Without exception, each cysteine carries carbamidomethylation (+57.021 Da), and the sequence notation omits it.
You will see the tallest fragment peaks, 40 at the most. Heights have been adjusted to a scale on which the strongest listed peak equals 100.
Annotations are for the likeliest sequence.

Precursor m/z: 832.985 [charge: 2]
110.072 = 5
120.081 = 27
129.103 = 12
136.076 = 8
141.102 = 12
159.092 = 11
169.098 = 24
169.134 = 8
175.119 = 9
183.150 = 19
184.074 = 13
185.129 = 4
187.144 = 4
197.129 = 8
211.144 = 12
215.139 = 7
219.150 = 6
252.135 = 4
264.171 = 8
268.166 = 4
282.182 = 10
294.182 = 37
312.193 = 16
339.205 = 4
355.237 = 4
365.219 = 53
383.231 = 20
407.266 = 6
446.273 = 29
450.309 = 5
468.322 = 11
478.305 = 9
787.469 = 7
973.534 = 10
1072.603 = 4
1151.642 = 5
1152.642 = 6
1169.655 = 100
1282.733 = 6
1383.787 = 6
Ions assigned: 175.119 [y1 +R], 446.273 [y4 +LAS], 787.469 [y7 +LLD], 973.534 [y9 +GE], 1072.603 [y10 +V], 1169.655 [y11 +P], 1282.733 [y12 +I], 1383.787 [y13 +T], 169.098 [b2 +AP], 282.182 [b3 +I], 383.231 [b4 +T], 1151.642 [y11-H2O], 264.171 [b3-H2O], 365.219 [b4-H2O], 478.305 [b5-H2O], 141.102 [a2], 355.237 [a4], 169.134 [int. PV-CO], 183.150 [int. PI-CO], 185.129 [int. LA], 187.144 [int. IT-CO], 197.129 [int. PV], 211.144 [int. PI], 215.139 [int. IT], 294.182 [int. PIT-H2O], 312.193 [int. PIT], 1152.642 [y11-H2O isotope]
Peptide call: APITIPVGELLDLASR, very strong
Theoretical neutral mass: 1663.9509 Da | Matched intensity: 79% | Bond coverage: 9 of 15 | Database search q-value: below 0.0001 | Taxon: Neurospora crassa | Neutral mass: 1663.955 Da | Stretches of unproven order: A1-P2, G8-E9, L10-D12, L13-S15

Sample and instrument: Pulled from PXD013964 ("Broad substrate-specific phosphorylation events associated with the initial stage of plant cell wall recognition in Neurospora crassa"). organism=Neurospora crassa. The sample: strain: FGSC 2489; genotype: wild type; medium: Vogel's salts, pre-grown on 2% sucrose; treatment: D-galacturonic acid + L-rhamnose; dose: 1 mM each; time: 2 minute. Proteins were digested with trypsin. Run on Q Exactive.